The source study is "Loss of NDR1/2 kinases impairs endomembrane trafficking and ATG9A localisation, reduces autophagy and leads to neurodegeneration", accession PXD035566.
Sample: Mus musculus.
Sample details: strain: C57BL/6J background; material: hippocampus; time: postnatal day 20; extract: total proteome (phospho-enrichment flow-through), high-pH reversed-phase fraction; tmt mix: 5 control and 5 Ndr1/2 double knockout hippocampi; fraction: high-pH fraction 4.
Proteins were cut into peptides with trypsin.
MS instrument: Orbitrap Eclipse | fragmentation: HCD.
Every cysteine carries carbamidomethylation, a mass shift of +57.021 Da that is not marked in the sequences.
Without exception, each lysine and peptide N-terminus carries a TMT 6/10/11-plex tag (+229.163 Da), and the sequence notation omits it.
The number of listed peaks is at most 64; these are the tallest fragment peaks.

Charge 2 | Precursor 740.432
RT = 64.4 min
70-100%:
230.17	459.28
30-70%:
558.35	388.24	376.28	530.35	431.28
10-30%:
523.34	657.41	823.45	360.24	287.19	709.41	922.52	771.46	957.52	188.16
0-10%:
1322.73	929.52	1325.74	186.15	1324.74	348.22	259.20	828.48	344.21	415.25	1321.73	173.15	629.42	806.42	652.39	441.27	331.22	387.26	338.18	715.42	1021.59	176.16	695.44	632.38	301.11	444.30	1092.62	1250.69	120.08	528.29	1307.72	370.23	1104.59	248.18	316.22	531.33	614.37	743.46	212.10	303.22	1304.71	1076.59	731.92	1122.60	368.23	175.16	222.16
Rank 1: GTAVVNGEFK (prob. 99%)
PTMs: only the fixed ones | Molecular formula: C61[13C]8H112N14[15N]2O19 | Calculated mass: 1478.8499 Da | Matched intensity: 80% | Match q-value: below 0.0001
Labelled peaks: [(376.28, "y1+"), (523.34, "y2+"), (652.39, "y3+"), (709.41, "y4+"), (823.45, "y5+"), (922.52, "y6+"), (1021.59, "y7+"), (1092.62, "y8+"), (287.19, "b1+"), (388.24, "b2+"), (459.28, "b3+"), (558.35, "b4+"), (657.41, "b5+"), (771.46, "b6+"), (828.48, "b7+"), (957.52, "b8+"), (1104.59, "b9+"), (806.42, "y5-NH3+"), (370.23, "b2-H2O+"), (441.27, "b3-H2O+"), (259.20, "a1+"), (360.24, "a2+"), (431.28, "a3+"), (530.35, "a4+"), (629.42, "a5+"), (743.46, "a6+"), (929.52, "a8+"), (1076.59, "a9+"), (731.92, "precursor-NH3++"), (301.11, "NGE internal"), (120.08, "immonium F"), (230.17, "cleaved tag")]